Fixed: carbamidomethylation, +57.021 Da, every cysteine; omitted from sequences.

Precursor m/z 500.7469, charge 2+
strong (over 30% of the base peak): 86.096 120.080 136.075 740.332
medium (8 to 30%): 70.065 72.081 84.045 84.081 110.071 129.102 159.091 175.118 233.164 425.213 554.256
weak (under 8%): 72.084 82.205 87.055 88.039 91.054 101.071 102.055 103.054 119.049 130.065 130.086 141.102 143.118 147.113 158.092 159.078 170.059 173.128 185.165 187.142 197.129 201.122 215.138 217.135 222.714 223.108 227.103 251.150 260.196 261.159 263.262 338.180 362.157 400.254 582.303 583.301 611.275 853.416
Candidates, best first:
  FLWESYR (prob. 0.99)
Molecular formula: C49H65N11O12; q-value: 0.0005; Protein: Eukaryotic translation initiation factor 3 subunit A (MEDL_7714, A0A8S3QB53); Location: 152-158; Species: Mytilus edulis; Residues the ladder does not order: none
Explained peaks: 175.12: y1+, 338.18: y2+, 425.21: y3+, 554.26: y4+, 740.33: y5+, 853.42: y6+, 261.16: b2+, 158.09: y1-NH3+, 362.16: y5-NH3++, 233.16: a2+, 84.05: imm(E-H2O), 86.10: imm(L/I), 102.06: imm(E), 120.08: imm(F), 136.08: imm(Y), 159.09: imm(W)

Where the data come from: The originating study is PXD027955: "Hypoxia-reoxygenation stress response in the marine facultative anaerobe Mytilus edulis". Sampled organism(s): Mytilus edulis. The sample: material: digestive gland mitochondria; extract: phosphoprotein enrichment; treatment: normoxic control. Protease: trypsin. Acquisition was done on Q Exactive.